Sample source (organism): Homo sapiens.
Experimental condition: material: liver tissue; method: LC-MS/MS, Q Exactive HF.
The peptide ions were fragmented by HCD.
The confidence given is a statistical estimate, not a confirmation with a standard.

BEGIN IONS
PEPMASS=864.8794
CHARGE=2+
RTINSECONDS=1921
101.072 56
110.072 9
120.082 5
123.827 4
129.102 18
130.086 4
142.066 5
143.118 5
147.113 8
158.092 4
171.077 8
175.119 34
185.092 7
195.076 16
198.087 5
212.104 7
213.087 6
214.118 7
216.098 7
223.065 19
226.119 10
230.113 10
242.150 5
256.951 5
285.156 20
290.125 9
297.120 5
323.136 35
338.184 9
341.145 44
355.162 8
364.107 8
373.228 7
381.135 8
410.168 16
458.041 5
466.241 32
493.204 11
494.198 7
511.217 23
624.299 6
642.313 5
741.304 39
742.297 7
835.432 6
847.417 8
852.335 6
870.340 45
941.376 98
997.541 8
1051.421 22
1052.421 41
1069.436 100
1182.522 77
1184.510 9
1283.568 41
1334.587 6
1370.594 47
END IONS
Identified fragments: Q immonium at 101.072, y1-NH3 at 158.092, y1 at 175.119, internal QS-H2O at 198.087, internal TQ-H2O at 212.104, b2-H2O at 213.087, internal QS at 216.098, internal TQ at 230.113, internal LQ at 242.150, y2 at 338.184, b3-H2O at 341.145, y3 at 466.241, b6-H2O at 642.313, y5 at 741.304, y6-H2O at 852.335, y6 at 870.340, y7 at 941.376, y8-H2O at 1051.421, y8-NH3 at 1052.421, y8 at 1069.436, y9 at 1182.522, y10 at 1283.568, y11 at 1370.594
Sequence: ETQSTLQAEC[+57.0215]DQYR (high, 99%)
Chemical formula: C69H109N21O29S
Precursor mass error: +1.3 ppm
Share of listed intensity explained: 68%
Bond coverage: 10 of 13
Stretches of unproven order: E1-Q3, C10-D11